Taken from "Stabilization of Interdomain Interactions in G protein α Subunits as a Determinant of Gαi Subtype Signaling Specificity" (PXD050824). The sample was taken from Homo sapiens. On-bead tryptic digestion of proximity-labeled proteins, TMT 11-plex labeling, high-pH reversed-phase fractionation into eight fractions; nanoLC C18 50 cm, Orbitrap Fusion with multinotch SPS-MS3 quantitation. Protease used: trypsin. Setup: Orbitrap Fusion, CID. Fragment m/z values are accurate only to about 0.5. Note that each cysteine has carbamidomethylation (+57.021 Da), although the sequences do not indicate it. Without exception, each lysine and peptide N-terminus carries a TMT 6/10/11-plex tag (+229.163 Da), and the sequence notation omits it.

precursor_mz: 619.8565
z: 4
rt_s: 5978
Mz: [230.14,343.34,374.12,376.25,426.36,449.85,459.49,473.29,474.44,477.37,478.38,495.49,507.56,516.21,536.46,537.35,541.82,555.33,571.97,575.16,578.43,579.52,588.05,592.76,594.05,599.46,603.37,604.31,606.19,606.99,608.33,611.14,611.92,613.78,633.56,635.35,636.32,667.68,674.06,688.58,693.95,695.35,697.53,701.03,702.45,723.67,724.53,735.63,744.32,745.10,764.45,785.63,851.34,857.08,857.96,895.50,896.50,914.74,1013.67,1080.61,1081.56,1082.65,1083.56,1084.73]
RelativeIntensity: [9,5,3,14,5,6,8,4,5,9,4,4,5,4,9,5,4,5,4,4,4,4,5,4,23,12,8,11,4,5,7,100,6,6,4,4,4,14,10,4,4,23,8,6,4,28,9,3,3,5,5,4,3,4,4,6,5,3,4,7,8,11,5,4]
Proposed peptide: M(+15.99)QVGGDGVKVPGIDATTK
Confidence: 99%
Mass error: -0.3 ppm
Explained intensity: 18%
Backbone bonds with an ion: 8 of 17
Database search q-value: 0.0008
Neutral mass: 2475.397 Da
Fragment ions: 723.67 [b10++] | 376.25 [y1] | 604.31 [b3] | 674.06 [b9++] | 477.37 [y2] | 764.45 [y5] | 1013.67 [y8-H2O] | 578.43 [y3] | 857.08 [b13++] | 914.74 [b14++]